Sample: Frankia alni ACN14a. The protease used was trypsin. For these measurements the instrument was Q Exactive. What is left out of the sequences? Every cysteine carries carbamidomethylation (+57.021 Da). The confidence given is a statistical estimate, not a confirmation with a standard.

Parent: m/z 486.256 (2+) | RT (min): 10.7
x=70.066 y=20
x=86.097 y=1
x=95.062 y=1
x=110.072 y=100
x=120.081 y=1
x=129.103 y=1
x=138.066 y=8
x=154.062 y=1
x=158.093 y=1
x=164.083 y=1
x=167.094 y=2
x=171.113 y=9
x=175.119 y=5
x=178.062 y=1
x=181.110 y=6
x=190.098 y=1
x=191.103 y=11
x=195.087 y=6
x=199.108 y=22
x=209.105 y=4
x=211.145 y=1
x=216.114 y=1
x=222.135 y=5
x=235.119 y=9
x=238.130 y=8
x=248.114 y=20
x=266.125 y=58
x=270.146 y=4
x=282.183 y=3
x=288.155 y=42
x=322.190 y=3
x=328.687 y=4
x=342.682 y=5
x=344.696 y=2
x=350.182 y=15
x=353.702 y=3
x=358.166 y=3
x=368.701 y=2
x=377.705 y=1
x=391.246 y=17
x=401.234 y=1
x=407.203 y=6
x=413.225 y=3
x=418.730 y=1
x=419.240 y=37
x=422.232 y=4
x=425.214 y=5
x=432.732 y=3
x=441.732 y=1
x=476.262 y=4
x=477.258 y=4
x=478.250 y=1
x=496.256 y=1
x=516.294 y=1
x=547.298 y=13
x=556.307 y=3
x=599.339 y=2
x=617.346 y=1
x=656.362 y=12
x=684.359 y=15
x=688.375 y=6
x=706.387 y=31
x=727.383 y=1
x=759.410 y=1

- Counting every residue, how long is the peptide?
  10 residues in total.

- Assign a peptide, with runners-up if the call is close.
  AGHPLAHPTA
Match probability: 99%

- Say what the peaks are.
  191.103 (y2), 288.155 (y3), 425.214 (y4), 496.256 (y5), 706.387 (y7), 353.702 (y7^2+), 266.125 (b3), 476.262 (b5), 547.298 (b6), 684.359 (b7), 342.682 (b7^2+), 441.732 (b9^2+), 270.146 (y3-18), 407.203 (y4-18), 688.375 (y7-18), 344.696 (y7-18^2+), 413.225 (y8-18^2+), 248.114 (b3-18), 238.130 (a3), 656.362 (a7), 167.094 (int(GH-28)), 171.113 (int(PT-28)), 181.110 (int(AH-28)), 195.087 (int(GH)), 199.108 (int(PT)), 209.105 (int(AH)), 211.145 (int(PL)), 235.119 (int(HP)), 282.183 (int(PLA)), 322.190 (int(LAH)), 419.240 (int(HPLA)), 516.294 (int(PLAHP)), 70.066 (imm P), 86.097 (imm L/I), 110.072 (imm H)

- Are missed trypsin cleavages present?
  Missed cleavages: none.

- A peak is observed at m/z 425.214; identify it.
  The ion y4 accounts for m/z 425.214: the last 4 residues (HPTA), charge 1+.

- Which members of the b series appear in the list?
  b3, b5, b6, b7 and b9.